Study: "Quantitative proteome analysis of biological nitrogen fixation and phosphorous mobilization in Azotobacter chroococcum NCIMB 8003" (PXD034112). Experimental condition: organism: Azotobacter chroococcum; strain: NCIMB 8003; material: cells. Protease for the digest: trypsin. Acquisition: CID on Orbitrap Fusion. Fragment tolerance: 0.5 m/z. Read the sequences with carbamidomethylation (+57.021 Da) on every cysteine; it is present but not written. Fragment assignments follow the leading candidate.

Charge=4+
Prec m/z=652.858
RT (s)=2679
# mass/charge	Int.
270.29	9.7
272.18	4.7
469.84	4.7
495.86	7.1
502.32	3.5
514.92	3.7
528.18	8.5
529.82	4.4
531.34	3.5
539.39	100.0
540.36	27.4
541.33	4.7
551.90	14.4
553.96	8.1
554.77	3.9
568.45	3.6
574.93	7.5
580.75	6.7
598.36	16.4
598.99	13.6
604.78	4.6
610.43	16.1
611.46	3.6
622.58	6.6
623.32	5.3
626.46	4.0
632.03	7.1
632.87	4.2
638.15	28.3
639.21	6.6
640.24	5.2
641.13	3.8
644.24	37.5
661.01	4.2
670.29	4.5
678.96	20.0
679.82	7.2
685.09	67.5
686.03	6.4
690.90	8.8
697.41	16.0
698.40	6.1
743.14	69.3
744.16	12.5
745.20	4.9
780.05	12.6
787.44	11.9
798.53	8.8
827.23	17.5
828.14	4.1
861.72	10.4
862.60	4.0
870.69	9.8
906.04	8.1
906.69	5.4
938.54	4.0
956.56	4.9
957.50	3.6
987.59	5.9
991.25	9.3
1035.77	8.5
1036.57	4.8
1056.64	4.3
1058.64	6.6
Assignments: 272.18: y2 +PR, 539.39: y5 +PAV, 270.29: y5^2, 610.43: y6 +A, 697.41: y7 +S, 798.53: y8 +T, 678.96: b12^2, 743.14: b13^2 +Q, 528.18: b14^3 +P, 827.23: b15^2 +A, 551.90: b15^3, 870.69: b16^2 +S, 906.04: b17^2 +A, 638.15: b18^3 +T, 1035.77: b20^2 +SA, 690.90: b20^3, 780.05: b23^3 +PAV, 553.96: y12-18^2, 861.72: b16-18^2, 991.25: b19-18^2, 540.36: y5 13C, 611.46: y6 13C
Call: TEKPMKVVDNTLQPASATSAPAVPR - 0.99
Theoretical neutral mass: 2607.3690 Da
Intensity explained: 55%
Bond coverage: 10 of 24
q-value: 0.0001